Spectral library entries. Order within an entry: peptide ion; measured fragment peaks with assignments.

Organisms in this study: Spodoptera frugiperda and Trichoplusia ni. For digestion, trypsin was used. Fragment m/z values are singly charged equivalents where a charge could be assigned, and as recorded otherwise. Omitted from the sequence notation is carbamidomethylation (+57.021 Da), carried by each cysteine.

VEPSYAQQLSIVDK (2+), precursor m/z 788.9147
110.0716[252]
129.1024[196] y1-H2O
130.0864[179] y1-NH3
136.0758[474] immonium Y
147.1129[408] y1
157.0972[436] int. PS-CO
167.0816[251] int. PS-H2O
183.1129[95]
185.0922[701] int. PS
201.1234[996] a2
223.1078[143] int. SY-CO
229.1183[533] b2
251.1026[85] int. SY
257.1432[158]
262.1398[728] y2
285.1346[223]
330.1444[384] int. PSY-H2O
348.1551[370] int. PSY
361.2080[455] y3
366.1924[127]
391.1961[105]
419.1922[196] int. PSYA
431.1917[86]
459.1856[86]
474.2926[185] y4
530.2215[85]
547.2520[187] int. PSYAQ
561.3242[463] y5
674.4102[244] y6
785.4407[170] y7-NH3
802.4667[296] y7
857.4133[214]
875.4261[128]
913.4996[216] y8-NH3
930.5254[358] y8
970.4996[157]
1001.5625[602] y9
1164.6263[438] y10
1251.6578[412] y11
1348.7090[999] y12
Estimated probability: 99%

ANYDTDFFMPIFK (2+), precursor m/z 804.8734
120.0808[215] immonium F
129.1023[132] y1-H2O
130.0863[72] y1-NH3
136.0757[531] immonium Y
141.0658[209]
147.1127[162] y1
158.0924[72] a2
169.0607[268] b2-NH3
183.1492[164] int. PI-CO
186.0873[692] b2
211.1440[233] int. PI
217.0812[79] int. DT
233.0919[60]
247.0746[54]
250.1187[107] int. NY-CO
251.1024[56]
263.1025[68] int. DF
276.1711[102] y2-H2O
278.1140[60] int. NY
279.0941[103]
294.1811[620] y2
295.1439[78] int. FF
304.1290[228]
332.1132[65]
342.1841[75] int. MPI
346.1416[58] int. TDF-H2O
358.2120[156] int. PIF
364.1490[94] int. TDF
375.1674[53]
380.1435[50] int. YDT
407.2657[57] y3
410.1707[91] int. DFF
479.1776[54] int. DTDF
504.3182[999] y4
635.3581[188] y5
782.4258[126] y6
929.4969[122] y7
1044.5240[87] y8
1145.5669[87] y9
1260.5972[80] y10
Estimated probability: 99%

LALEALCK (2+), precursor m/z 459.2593
110.0716[76]
120.0811[105]
129.1024[194] y1-H2O
130.0865[101] y1-NH3
133.0431[153] immonium C(cam)
136.0757[36]
147.1129[185] y1
157.1337[999] a2
175.1190[201]
185.1286[698] b2
187.1443[62]
197.1287[43]
199.1806[430]
201.0869[80] int. EA
201.1231[52]
215.1391[214] int. LE-CO
227.1754[121]
243.1340[221] int. LE
244.1654[202]
271.1763[59]
274.1248[81]
289.1330[123] y2-H2O
290.1143[56] y2-NH3
296.1610[43] int. ALE-H2O
307.1432[950] y2
314.1710[392] int. ALE
345.1598[82] int. ALC
347.2034[39]
385.2082[127] int. ALEA
399.2598[56] a4
420.2281[254] y3
427.2556[59] b4
476.2476[37]
491.2648[493] y4
506.2762[293]
602.2946[140] y5-H2O
620.3052[491] y5
692.3394[494]
733.3917[424] y6
804.4255[414] y7
Estimated probability: 99%